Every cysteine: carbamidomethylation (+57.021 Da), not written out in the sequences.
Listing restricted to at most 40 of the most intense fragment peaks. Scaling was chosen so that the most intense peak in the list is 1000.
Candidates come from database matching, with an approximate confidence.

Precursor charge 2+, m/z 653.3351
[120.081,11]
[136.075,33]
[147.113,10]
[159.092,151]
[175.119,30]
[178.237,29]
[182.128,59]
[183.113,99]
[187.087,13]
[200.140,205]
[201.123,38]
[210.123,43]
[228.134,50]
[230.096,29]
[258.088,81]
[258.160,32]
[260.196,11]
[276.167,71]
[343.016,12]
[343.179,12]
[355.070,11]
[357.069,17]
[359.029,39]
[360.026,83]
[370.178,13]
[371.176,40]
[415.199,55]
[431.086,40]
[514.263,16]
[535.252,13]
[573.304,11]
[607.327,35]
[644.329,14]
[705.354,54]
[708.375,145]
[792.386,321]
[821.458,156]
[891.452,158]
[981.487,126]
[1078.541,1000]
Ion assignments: 175.119 is y1 | 276.167 is y2 | 607.327 is y5 | 708.375 is y6 | 821.458 is y7 | 981.487 is y8 | 1078.541 is y9 | 228.134 is b2 | 258.160 is y2-18 | 210.123 is b2-18 | 200.140 is a2 | 644.329 is p-18^2 | 371.176 is PCI internal
Leading candidate: QVPCITSMLTR
How sure: 0.99
Could also be: none close
Theoretical neutral mass: 1304.6581 Da
Precursor mass error: -1.9 ppm
Intensity explained: 58%
Cleavages seen: 7 of 10
Neutral mass: 1304.656 Da
Residues the ladder does not order: Q1-V2, S7-L9

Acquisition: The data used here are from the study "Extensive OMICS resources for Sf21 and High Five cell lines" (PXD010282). Species listed for the study: Spodoptera frugiperda and Trichoplusia ni. The sample: strain: High Five; material: cells; extract: tryptic peptides, high pH reversed-phase prefractionated; method: MaxQuant Andromeda peak list, HCD FTMS. For digestion, trypsin was used. The software merged each recognised isotope cluster into one peak at charge 1.